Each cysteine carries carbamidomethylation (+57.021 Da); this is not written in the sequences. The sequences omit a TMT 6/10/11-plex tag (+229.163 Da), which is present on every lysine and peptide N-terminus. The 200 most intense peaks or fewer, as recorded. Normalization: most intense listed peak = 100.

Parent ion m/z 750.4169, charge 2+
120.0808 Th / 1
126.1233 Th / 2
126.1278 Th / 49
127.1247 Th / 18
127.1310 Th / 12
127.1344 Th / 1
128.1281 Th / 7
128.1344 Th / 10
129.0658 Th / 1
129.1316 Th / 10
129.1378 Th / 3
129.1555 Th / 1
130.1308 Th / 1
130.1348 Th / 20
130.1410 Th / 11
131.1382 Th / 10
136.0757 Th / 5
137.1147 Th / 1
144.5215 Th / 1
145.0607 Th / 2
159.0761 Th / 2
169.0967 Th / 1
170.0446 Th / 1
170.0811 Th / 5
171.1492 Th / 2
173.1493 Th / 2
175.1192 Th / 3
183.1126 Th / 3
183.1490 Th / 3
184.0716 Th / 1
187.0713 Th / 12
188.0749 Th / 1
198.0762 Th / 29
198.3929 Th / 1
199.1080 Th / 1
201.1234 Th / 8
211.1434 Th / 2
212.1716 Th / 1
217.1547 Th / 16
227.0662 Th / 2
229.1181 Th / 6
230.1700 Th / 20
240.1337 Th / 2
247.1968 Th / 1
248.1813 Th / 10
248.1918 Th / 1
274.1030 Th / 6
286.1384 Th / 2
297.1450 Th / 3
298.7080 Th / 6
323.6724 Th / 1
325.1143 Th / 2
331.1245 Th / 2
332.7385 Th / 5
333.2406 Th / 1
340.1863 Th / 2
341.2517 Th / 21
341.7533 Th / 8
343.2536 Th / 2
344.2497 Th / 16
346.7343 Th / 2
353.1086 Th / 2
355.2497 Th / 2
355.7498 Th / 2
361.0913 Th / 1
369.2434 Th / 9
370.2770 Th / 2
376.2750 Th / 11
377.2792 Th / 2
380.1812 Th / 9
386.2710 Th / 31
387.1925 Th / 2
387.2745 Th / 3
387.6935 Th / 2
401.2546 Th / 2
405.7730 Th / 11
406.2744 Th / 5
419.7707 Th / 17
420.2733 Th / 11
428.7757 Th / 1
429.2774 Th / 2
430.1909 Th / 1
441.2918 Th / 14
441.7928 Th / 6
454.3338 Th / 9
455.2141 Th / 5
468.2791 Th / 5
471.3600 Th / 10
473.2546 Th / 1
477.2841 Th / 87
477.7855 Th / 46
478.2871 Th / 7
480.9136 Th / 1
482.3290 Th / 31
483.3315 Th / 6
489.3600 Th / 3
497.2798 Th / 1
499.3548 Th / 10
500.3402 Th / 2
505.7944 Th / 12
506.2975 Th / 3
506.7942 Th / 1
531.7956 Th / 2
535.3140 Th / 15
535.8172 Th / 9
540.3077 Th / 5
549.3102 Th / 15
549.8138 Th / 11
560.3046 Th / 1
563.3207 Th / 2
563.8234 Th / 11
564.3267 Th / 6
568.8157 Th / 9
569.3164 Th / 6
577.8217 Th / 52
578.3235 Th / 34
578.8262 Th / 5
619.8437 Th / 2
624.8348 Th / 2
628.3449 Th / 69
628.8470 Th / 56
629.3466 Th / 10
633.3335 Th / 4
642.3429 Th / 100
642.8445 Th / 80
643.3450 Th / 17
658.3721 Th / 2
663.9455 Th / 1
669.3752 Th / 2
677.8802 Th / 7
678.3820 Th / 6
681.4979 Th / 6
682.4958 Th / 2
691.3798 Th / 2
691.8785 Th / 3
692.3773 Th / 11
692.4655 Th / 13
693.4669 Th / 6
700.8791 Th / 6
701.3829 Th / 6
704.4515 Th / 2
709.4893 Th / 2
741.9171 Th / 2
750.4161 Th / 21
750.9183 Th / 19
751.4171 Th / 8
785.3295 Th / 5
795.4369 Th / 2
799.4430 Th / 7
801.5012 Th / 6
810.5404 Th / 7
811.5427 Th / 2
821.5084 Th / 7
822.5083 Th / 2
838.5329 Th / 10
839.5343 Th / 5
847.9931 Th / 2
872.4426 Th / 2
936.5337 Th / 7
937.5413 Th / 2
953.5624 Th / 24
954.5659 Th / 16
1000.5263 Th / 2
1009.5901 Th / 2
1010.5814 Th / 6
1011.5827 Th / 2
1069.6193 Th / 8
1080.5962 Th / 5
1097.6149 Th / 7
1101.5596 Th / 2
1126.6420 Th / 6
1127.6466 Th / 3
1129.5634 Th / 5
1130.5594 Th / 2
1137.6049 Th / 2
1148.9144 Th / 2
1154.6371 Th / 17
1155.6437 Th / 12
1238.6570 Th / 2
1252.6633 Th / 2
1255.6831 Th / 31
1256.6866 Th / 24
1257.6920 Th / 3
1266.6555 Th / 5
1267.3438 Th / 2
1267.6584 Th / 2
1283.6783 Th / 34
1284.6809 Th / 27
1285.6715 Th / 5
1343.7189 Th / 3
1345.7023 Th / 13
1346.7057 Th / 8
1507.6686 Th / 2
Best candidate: RIPIEDGSGEVV
Estimated confidence: 0.99
Modifications: only the fixed ones
Calculated mass: 1498.8194 Da
Error: -0.1 ppm
Intensity explained: 67%
Cleavages seen: 10 of 11
Organism: Homo sapiens
Specificity: one end was not made by the enzyme
What each peak is: 126.12 tag reporter; 126.13 tag reporter; 127.12 tag reporter; 127.13 tag reporter; 127.13 tag reporter; 128.13 tag reporter; 128.13 tag reporter; 129.13 tag reporter; 129.14 tag reporter; 130.13 tag reporter; 130.13 tag reporter; 130.14 tag reporter; 131.14 tag reporter; 145.06 internal GS; 159.08 internal GE-28; 183.15 internal IP-28; 187.07 internal GE; 188.07 internal GE iso1; 201.12 internal EV-28; 211.14 internal IP; 217.15 y2; 229.12 internal EV; 230.17 tag ion; 274.10 internal SGE; 286.14 internal GEV; 331.12 internal GSGE; 340.19 internal PIE; 386.27 b1; 387.27 b1 iso1; 455.21 internal PIED; 468.28 b6-18^2; 471.36 a2; 477.28 b6^2; 477.79 b6^2 iso1; 478.29 b6^2 iso2; 482.33 b2-17; 483.33 b2-17 iso1; 497.28 b7-17^2; 499.35 b2; 505.79 b7^2; 506.30 b7^2 iso1; 540.31 b8-18^2; 549.31 b8^2; 549.81 b8^2 iso1; 568.82 b9-18^2; 569.32 b9-18^2 iso1; 577.82 b9^2; 578.32 b9^2 iso1; 578.83 b9^2 iso2; 633.33 b10-18^2; 642.34 b10^2; 642.84 b10^2 iso1; 643.35 b10^2 iso2; 681.50 a4; 682.50 a4 iso1; 691.88 b11^2; 692.47 b4-17; 693.47 b4-17 iso1; 709.49 b4; 750.42 prec^2; 750.92 prec^2 iso1; 751.42 prec^2 iso2; 810.54 a5; 811.54 a5 iso1; 821.51 b5-17; 822.51 b5-17 iso1; 838.53 b5; 839.53 b5 iso1; 936.53 b6-17; 937.54 b6-17 iso1; 953.56 b6; 954.57 b6 iso1; 1010.58 b7; 1011.58 b7 iso1; 1069.62 a8; 1080.60 b8-17; 1097.61 b8; 1126.64 a9; 1127.65 a9 iso1; 1137.60 b9-17; 1154.64 b9; 1155.64 b9 iso1; 1255.68 a10; 1256.69 a10 iso1; 1257.69 a10 iso2; 1266.66 b10-17; 1267.66 b10-17 iso1; 1283.68 b10; 1284.68 b10 iso1

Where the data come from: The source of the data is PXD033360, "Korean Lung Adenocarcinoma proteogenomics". The sample analysed here came from Homo sapiens. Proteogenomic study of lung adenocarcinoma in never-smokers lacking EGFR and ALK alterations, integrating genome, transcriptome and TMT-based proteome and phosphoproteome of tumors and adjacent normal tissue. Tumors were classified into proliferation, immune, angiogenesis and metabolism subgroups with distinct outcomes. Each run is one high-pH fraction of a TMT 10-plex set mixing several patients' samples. Sample details: material: lung tissue; clinical group: never-smoker lung adenocarcinoma without EGFR or ALK alteration; extract: tryptic peptides, high-pH reversed-phase fraction, global proteome; fraction: 2. Enzyme used for proteolysis: trypsin. The spectra come from Q Exactive, and fragmentation was by HCD.